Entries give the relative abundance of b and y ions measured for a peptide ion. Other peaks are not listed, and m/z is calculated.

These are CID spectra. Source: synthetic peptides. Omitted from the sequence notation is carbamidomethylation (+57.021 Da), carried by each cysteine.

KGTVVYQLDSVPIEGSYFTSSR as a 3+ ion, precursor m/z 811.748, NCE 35
243.158	2% (b5 2+)
262.151	3% (y2)
349.183	5% (y3)
380.685	1% (y6 2+)
386.240	2% (b4)
388.719	2% (b7 2+)
424.201	3% (y7 2+)
445.261	3% (b8 2+)
450.231	10% (y4)
452.712	3% (y8 2+)
485.308	10% (b5)
502.774	5% (b9 2+)
517.233	3% (y9 2+)
546.290	12% (b10 2+)
573.775	8% (y10 2+)
595.824	16% (b11 2+)
597.299	22% (y5)
622.301	100% (y11 2+)
644.351	5% (b12 2+)
648.372	9% (b6)
671.836	10% (y12 2+)
700.893	10% (b13 2+)
715.352	9% (y13 2+)
760.362	19% (y6)
765.414	42% (b14 2+)
772.865	10% (y14 2+)
776.430	17% (b7)
793.925	27% (b15 2+)
829.407	7% (y15 2+)
837.441	10% (b16 2+)
847.394	12% (y7)
889.514	8% (b8)
893.436	12% (y16 2+)
904.416	34% (y8)
918.973	17% (b17 2+)
974.968	17% (y17 2+)
992.507	19% (b18 2+)
1004.541	7% (b9)
1024.502	5% (y18 2+)
1033.458	25% (y9)
1043.031	28% (b19 2+)
1074.036	18% (y19 2+)
1086.547	22% (b20 2+)
1091.573	16% (b10)
1124.560	4% (y20 2+)
1130.063	8% (b21 2+)
1146.543	6% (y10)
1153.071	7% (y21 2+)
1190.642	75% (b11)
1243.595	72% (y11)
1342.664	1% (y12)
1400.778	2% (b13)

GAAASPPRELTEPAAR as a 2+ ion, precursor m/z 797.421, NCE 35
354.693	3% (b8 2+)
358.172	2% (b5)
414.246	79% (y4)
526.280	1% (b11 2+)
543.289	3% (y5)
570.312	2% (y10 2+)
618.838	21% (y11 2+)
644.336	8% (y6)
662.354	7% (y12 2+)
697.873	2% (y13 2+)
708.379	4% (b8)
710.365	2% (b15 2+)
733.392	5% (y14 2+)
757.420	16% (y7)
768.910	2% (y15 2+)
837.421	8% (b9)
886.463	10% (y8)
950.505	3% (b10)
1051.553	6% (b11)
1180.596	100% (b12)
1236.670	2% (y11)
1348.686	4% (b14)
1419.723	16% (b15)

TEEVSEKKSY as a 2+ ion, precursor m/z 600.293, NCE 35
182.081	6% (y1)
231.098	56% (b2)
269.113	30% (y2)
360.140	56% (b3)
371.193	4% (y6 2+)
397.208	21% (y3)
420.727	5% (y7 2+)
459.209	18% (b4)
466.240	12% (b8 2+)
485.248	88% (y8 2+)
509.756	69% (b9 2+)
525.303	45% (y4)
546.241	5% (b5)
549.769	17% (y9 2+)
654.346	15% (y5)
675.283	10% (b6)
741.378	100% (y6)
803.378	6% (b7)
840.446	54% (y7)
931.473	63% (b8)
969.489	55% (y8)
1018.505	4% (b9)

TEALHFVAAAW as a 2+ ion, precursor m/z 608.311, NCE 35
205.097	39% (y1)
231.098	2% (b2)
276.134	39% (y2)
302.135	1% (b3)
347.171	6% (y3)
418.208	14% (y4)
470.748	9% (b9 2+)
506.267	17% (b10 2+)
517.277	1% (y5)
552.278	3% (b5)
664.345	1% (y6)
699.346	3% (b6)
798.414	26% (b7)
801.404	2% (y7)
869.452	19% (b8)
940.489	61% (b9)
985.525	4% (y9)
1011.526	100% (b10)

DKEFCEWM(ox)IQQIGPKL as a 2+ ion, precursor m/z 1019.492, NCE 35
357.250	25% (y3)
373.172	13% (b3)
414.271	100% (y4)
520.240	17% (b4)
522.299	2% (y9 2+)
527.355	42% (y5)
571.718	2% (b8 2+)
615.339	2% (y10 2+)
628.260	4% (b9 2+)
655.414	36% (y6)
679.860	4% (y11 2+)
680.271	15% (b5)
756.318	6% (b11 2+)
759.876	6% (y12 2+)
783.472	60% (y7)
809.313	43% (b6)
841.371	4% (b13 2+)
889.897	6% (b14 2+)
896.556	64% (y8)
897.931	62% (y14 2+)
953.945	28% (b15 2+)
961.979	11% (y15 2+)
995.393	45% (b7)
1043.592	40% (y9)
1142.428	19% (b8)
1229.671	45% (y10)
1255.512	26% (b9)
1358.714	25% (y11)
1383.571	19% (b10)
1511.629	11% (b11)
1518.744	19% (y12)
1624.713	25% (b12)
1665.813	13% (y13)
1681.735	9% (b13)
1778.788	4% (b14)
1794.855	2% (y14)

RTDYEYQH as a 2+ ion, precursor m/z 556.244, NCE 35
156.077	3% (y1)
258.156	1% (b2)
284.135	2% (y2)
373.183	19% (b3)
414.680	2% (b6 2+)
427.669	2% (y6 2+)
447.199	13% (y3)
478.193	1% (y7 2+)
478.709	2% (b7 2+)
536.246	4% (b4)
576.241	1% (y4)
665.289	39% (b5)
739.305	15% (y5)
828.352	22% (b6)
854.332	3% (y6)
955.379	5% (y7)
956.411	100% (b7)

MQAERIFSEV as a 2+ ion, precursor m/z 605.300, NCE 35
247.129	5% (y2)
260.106	22% (b2)
331.143	6% (b3)
334.161	18% (y3)
438.723	6% (b7 2+)
460.186	5% (b4)
475.751	2% (y8 2+)
481.229	27% (y4)
482.239	9% (b8 2+)
539.780	9% (y9 2+)
546.761	100% (b9 2+)
594.313	5% (y5)
616.287	8% (b5)
729.371	36% (b6)
750.414	7% (y6)
876.440	66% (b7)
879.457	12% (y7)
950.494	66% (y8)
963.472	24% (b8)
1078.553	3% (y9)
1092.514	8% (b9)

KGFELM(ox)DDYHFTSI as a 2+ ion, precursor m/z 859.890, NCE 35
462.235	3% (b4)
467.250	4% (y4)
558.239	1% (b9 2+)
572.734	1% (y9 2+)
575.319	5% (b5)
604.309	16% (y5)
626.769	75% (b10 2+)
629.276	1% (y10 2+)
700.303	58% (b11 2+)
722.354	4% (b6)
750.827	100% (b12 2+)
767.372	33% (y6)
794.343	32% (b13 2+)
795.843	5% (y13 2+)
837.381	26% (b7)
882.399	10% (y7)
952.408	58% (b8)
997.426	4% (y8)
1115.471	28% (b9)
1144.462	5% (y9)
1252.530	30% (b10)
1257.546	5% (y10)
1386.588	1% (y11)
1399.599	6% (b11)
1590.678	6% (y13)

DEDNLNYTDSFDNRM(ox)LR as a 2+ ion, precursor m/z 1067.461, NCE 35
527.759	11% (y8 2+)
705.382	26% (y5)
864.337	11% (b7)
887.912	100% (y14 2+)
945.426	21% (y15 2+)
1009.947	79% (y16 2+)
1054.510	32% (y8)
1080.412	11% (b9)
1429.539	11% (b12)